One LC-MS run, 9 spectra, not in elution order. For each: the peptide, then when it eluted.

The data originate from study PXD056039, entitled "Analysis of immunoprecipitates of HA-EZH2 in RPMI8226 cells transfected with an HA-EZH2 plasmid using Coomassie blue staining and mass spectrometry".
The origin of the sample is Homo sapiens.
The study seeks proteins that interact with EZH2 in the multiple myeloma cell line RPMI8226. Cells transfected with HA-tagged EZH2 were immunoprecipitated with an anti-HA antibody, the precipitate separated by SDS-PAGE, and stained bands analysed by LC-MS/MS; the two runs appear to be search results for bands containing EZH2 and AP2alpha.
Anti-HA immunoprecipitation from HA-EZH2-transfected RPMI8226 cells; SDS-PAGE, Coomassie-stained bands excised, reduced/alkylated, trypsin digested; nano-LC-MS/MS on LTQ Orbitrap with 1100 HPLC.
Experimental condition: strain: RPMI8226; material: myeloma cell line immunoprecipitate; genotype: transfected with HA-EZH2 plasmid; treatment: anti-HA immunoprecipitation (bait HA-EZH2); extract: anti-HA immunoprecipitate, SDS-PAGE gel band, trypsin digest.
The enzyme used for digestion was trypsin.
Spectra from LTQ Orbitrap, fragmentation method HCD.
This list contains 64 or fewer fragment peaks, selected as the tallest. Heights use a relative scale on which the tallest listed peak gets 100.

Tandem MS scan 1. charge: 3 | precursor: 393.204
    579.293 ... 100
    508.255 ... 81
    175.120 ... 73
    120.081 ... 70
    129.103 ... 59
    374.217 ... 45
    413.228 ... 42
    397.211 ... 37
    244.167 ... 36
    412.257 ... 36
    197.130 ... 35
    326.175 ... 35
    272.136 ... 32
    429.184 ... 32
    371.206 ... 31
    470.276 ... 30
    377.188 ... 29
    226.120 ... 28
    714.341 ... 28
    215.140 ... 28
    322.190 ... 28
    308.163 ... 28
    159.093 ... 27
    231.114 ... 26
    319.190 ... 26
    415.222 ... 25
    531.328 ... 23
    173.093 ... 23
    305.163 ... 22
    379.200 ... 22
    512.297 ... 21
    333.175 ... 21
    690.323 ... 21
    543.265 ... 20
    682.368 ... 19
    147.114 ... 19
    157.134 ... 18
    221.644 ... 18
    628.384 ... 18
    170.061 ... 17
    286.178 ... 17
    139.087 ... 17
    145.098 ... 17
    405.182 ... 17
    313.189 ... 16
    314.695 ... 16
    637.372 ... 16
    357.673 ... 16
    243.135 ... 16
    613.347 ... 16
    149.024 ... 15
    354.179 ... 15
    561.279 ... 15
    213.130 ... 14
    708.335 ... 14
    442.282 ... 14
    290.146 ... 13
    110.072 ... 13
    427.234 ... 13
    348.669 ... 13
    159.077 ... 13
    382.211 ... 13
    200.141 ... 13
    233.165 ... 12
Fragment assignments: 120.081 imm(F) | 175.120 y1 | 200.141 b2 | 290.146 y5^2+ | 305.163 y2-NH3 | 322.190 y2 | 354.179 b4-NH3 | 371.206 b4 | 405.182 ADAF internal | 442.282 a5 | 470.276 b5 | 508.255 y4 | 561.279 y5-H2O | 579.293 y5 | 690.323 y6-H2O | 708.335 y6
Rank 1: AKGNVEADAFR
Posterior probability: 99%
Competing matches: nothing close
Retention time: 14.1 min

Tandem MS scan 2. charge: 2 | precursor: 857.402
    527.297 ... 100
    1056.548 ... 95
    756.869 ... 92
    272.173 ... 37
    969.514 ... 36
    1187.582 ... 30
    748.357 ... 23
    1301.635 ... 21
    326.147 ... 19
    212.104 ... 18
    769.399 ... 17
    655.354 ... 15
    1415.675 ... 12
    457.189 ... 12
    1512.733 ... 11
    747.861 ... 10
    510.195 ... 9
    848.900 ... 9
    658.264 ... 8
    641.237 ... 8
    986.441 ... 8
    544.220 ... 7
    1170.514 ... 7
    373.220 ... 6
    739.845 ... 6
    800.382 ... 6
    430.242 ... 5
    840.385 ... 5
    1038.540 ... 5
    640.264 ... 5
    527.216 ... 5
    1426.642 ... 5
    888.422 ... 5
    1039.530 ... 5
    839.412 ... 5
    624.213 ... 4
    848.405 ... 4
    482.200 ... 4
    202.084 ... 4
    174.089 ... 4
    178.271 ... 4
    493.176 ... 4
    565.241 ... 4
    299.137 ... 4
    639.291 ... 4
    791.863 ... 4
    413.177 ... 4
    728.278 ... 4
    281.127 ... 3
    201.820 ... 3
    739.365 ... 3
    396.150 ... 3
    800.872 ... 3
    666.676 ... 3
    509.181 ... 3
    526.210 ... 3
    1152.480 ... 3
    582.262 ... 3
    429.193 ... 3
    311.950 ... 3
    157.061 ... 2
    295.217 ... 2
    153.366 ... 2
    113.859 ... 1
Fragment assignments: 174.089 a2 | 202.084 b2 | 212.104 PN internal | 272.173 y2 | 281.127 b3-H2O | 299.137 b3 | 326.147 PNN internal | 373.220 y3 | 396.150 b4-NH3 | 413.177 b4 | 430.242 y4 | 457.189 PNNM internal | 510.195 b5-NH3 | 527.297 y5 | 544.220 PNNMS internal | 641.237 b6-NH3 | 655.354 y6 | 658.264 b6 | 728.278 b7-NH3 | 747.861 y14-H2O^2+ | 748.357 y14-NH3^2+ | 756.869 y14^2+ | 769.399 y7 | 800.382 y15^2+ | 839.412 y8-NH3 | 848.405 parent-H2O^2+ | 848.900 parent-NH3^2+ | 969.514 y9 | 1038.540 y10-H2O | 1039.530 y10-NH3 | 1056.548 y10 | 1187.582 y11 | 1301.635 y12 | 1415.675 y13 | 1512.733 y14
Rank 1: NSPNNMSLSNQPGTPR
Posterior probability: 99%
Competing matches: nothing close
Retention time: 19.4 min

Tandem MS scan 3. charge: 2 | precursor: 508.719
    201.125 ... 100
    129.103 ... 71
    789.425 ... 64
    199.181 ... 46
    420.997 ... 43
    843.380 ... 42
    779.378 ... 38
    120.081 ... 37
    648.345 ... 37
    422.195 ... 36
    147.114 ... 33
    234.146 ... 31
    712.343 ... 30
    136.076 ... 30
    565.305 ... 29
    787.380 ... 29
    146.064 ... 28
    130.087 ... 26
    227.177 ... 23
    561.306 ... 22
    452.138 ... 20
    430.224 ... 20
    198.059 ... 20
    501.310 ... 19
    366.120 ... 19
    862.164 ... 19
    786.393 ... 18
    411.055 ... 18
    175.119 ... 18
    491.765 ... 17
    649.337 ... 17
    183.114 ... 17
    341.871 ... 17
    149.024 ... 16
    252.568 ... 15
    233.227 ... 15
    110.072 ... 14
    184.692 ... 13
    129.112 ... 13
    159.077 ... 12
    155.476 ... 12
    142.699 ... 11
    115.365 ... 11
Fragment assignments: 129.103 y1-H2O | 130.087 y1-NH3 | 146.064 a1 | 147.114 y1 | 201.125 y4-NH3^2+ | 234.146 y2 | 366.120 M(ox)M(ox)A internal | 422.195 y7^2+ | 452.138 b3 | 501.310 y5-CH4SO | 565.305 y5 | 648.345 y6-CH4SO | 712.343 y6 | 843.380 y7
Rank 1: (ac)-MMM(ox)M(ox)ALSK
Posterior probability: 95%
Competing matches: nothing close
Retention time: 46.6 min

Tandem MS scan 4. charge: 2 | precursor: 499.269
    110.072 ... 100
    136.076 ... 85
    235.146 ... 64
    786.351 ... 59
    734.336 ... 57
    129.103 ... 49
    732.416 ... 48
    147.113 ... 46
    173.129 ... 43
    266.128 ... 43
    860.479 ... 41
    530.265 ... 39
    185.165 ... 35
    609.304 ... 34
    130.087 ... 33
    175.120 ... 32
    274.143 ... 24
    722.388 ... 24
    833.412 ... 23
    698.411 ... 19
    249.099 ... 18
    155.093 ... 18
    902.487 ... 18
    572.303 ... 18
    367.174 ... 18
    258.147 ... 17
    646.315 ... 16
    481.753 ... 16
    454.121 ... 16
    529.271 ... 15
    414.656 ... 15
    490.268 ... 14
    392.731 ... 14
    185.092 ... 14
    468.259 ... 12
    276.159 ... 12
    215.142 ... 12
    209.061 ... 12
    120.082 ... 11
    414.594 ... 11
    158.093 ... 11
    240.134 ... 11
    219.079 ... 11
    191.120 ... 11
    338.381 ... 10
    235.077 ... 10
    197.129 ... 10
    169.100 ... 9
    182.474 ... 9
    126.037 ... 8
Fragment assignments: 110.072 imm(H) | 129.103 y1-H2O | 130.087 y1-NH3 | 147.113 y1 | 249.099 b2-NH3 | 258.147 y2-H2O | 266.128 b2 | 276.159 y2 | 367.174 b3 | 490.268 parent-H2O^2+ | 609.304 b5 | 722.388 b6 | 732.416 y6 | 833.412 b7-H2O | 860.479 y7
Rank 1: HQTLELEK
Posterior probability: 99%
Competing matches: nothing close
Retention time: 13.2 min

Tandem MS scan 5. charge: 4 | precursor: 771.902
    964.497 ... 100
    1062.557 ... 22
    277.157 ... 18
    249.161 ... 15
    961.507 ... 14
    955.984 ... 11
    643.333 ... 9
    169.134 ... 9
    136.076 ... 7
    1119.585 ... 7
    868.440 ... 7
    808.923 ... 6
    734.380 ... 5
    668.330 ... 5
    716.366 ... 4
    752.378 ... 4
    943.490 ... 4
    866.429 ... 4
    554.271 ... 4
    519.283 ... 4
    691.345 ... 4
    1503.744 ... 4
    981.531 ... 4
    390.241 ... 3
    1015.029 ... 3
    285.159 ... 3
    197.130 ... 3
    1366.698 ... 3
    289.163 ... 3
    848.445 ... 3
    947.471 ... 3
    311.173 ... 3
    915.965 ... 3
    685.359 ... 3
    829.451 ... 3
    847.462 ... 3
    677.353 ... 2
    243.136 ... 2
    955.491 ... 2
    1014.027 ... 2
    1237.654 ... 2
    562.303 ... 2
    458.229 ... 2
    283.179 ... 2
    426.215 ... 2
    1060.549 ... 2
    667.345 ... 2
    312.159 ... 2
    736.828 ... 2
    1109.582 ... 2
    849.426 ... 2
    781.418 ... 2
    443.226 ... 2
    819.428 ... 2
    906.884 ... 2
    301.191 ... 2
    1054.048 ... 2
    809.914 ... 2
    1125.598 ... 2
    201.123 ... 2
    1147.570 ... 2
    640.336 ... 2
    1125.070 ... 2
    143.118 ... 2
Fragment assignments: 136.076 imm(Y) | 169.134 PV-CO internal | 197.130 PV internal | 201.123 LS internal | 243.136 LE internal | 249.161 a2 | 277.157 b2 | 285.159 GIN internal | 289.163 y2 | 311.173 NPV internal | 312.159 PVD internal | 390.241 b3 | 426.215 y3 | 443.226 SLNQ internal | 519.283 b4 | 554.271 y4 | 562.303 PVDLH internal | 643.333 y16^3+ | 668.330 y5 | 677.353 b6 | 691.345 PVDLHE internal | 716.366 b7-H2O | 734.380 b7 | 752.378 y12^2+ | 781.418 y6 | 808.923 y13^2+ | 829.451 b8-H2O | 847.462 b8 | 866.429 y14^2+ | 868.440 y7 | 915.965 y15^2+ | 943.490 b9-H2O | 955.491 y16-H2O^2+ | 955.984 y16-NH3^2+ | 961.507 b9 | 964.497 y16^2+ | 981.531 y8 | 1014.027 y17^2+ | 1054.048 y18-NH3^2+ | 1062.557 y18^2+ | 1109.582 y9 | 1119.585 y19^2+ | 1237.654 y10 | 1366.698 y11 | 1503.744 y12
Rank 1: LYLEGTGINPVPVDLHEQQLSLNQHNR
Posterior probability: 99%
Competing matches: nothing close
Retention time: 73.3 min

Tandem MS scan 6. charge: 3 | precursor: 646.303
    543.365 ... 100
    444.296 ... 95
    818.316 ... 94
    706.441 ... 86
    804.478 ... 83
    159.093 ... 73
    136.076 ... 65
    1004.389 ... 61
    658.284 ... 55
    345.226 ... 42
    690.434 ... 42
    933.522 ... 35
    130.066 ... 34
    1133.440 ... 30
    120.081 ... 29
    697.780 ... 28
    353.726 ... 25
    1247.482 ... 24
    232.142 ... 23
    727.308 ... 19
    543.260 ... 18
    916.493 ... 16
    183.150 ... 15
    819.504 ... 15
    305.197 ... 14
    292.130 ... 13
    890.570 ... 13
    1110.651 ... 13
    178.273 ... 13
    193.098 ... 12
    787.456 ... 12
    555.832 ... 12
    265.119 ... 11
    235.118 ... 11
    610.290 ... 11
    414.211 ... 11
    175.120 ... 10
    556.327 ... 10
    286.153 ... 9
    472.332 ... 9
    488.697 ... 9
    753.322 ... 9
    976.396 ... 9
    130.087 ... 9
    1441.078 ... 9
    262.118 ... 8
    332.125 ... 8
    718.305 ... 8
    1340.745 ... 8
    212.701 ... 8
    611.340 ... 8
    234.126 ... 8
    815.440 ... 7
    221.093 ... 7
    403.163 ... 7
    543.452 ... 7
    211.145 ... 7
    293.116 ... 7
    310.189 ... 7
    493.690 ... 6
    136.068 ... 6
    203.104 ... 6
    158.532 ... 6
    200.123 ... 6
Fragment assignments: 120.081 imm(F) | 159.093 imm(W) | 175.120 y1 | 232.142 y2 | 286.153 b2 | 345.226 y3 | 414.211 b3 | 444.296 y4 | 543.260 b4 | 543.365 y5 | 658.284 b5 | 690.434 y6 | 697.780 b10^2+ | 787.456 y7-NH3 | 804.478 y7 | 818.316 b6 | 916.493 y8-NH3 | 933.522 y8 | 976.396 a7 | 1004.389 b7 | 1133.440 b8 | 1247.482 b9
Rank 1: REQEDC(cam)WENFVVLGR
Posterior probability: 99%
Competing matches: nothing close
Retention time: 79.4 min

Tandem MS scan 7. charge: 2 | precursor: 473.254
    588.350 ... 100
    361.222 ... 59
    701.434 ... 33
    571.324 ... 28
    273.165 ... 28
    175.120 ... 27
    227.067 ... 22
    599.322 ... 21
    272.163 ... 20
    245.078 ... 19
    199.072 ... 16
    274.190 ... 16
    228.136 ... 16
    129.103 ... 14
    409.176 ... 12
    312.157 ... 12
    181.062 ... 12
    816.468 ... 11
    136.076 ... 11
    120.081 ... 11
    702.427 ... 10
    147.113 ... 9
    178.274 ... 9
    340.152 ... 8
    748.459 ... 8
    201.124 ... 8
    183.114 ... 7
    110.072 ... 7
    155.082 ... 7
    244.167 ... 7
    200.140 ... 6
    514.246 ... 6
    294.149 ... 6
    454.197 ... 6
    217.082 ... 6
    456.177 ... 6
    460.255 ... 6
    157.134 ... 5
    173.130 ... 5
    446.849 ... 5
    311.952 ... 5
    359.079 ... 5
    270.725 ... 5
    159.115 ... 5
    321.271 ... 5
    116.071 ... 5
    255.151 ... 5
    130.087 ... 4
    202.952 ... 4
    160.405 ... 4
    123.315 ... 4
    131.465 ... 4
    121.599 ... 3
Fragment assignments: 173.130 LS-CO internal | 175.120 y1 | 183.114 LS-H2O internal | 200.140 IN-CO internal | 201.124 LS internal | 217.082 a2 | 227.067 b2-H2O | 228.136 IN internal | 245.078 b2 | 274.190 y2 | 340.152 b3-H2O | 361.222 y3 | 454.197 b4-H2O | 571.324 y5-NH3 | 588.350 y5 | 701.434 y6 | 816.468 y7
Rank 1: EDINLSVR
Posterior probability: 99%
Competing matches: nothing close
Retention time: 29.9 min

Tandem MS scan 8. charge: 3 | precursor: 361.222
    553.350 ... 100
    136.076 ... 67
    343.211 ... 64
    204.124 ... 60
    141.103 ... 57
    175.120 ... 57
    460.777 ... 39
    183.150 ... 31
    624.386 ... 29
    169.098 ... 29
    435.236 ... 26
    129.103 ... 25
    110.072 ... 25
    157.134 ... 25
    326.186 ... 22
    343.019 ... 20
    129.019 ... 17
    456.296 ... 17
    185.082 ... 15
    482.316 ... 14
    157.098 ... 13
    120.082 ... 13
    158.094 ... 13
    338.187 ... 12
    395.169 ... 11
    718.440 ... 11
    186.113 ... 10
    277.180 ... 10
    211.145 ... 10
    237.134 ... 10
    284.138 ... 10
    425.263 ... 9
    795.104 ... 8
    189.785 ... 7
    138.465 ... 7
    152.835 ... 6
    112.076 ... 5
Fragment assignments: 158.094 b3^2+ | 175.120 y1 | 277.180 y5^2+ | 326.186 y3-NH3 | 343.211 y3 | 456.296 y4 | 553.350 y5
Rank 1: RSATLPLPAR
Posterior probability: 98%
Competing matches: nothing close
Retention time: 12.3 min

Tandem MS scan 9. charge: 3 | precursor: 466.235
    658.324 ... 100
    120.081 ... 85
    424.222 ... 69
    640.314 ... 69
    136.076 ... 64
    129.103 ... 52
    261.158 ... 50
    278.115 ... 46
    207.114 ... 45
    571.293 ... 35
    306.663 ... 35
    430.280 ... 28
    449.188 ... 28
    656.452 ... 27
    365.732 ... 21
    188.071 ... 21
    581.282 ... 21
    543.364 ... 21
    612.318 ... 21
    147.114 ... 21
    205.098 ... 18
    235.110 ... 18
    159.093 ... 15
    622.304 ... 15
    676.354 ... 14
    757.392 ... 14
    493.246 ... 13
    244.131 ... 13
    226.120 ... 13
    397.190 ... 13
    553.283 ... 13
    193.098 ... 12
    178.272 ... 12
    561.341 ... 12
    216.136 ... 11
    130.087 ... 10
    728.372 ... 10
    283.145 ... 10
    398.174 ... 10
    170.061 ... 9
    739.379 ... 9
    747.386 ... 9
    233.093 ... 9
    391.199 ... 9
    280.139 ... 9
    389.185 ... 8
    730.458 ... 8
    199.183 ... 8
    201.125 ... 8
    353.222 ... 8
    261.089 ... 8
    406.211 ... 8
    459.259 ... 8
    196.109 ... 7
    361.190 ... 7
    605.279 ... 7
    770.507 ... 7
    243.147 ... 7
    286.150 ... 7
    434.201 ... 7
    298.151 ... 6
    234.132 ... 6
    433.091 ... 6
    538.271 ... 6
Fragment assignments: 120.081 imm(F) | 129.103 y1-H2O | 130.087 y1-NH3 | 136.076 imm(Y) | 147.114 y1 | 205.098 GF internal | 207.114 SF-CO internal | 216.136 b2 | 235.110 SF internal | 243.147 y2-H2O | 244.131 y2-NH3 | 261.158 y2 | 278.115 YN internal | 286.150 y4^2+ | 361.190 b7-H2O^2+ | 391.199 GFVS internal | 398.174 SFY internal | 406.211 y3-H2O | 424.222 y3 | 493.246 b5 | 553.283 y4-H2O | 571.293 y4 | 612.318 a6 | 622.304 b6-H2O | 640.314 b6 | 658.324 y5 | 739.379 b7 | 757.392 y6
Rank 1: SKGYGFVSFYNK
Posterior probability: 99%
Competing matches: nothing close
Retention time: 48.7 min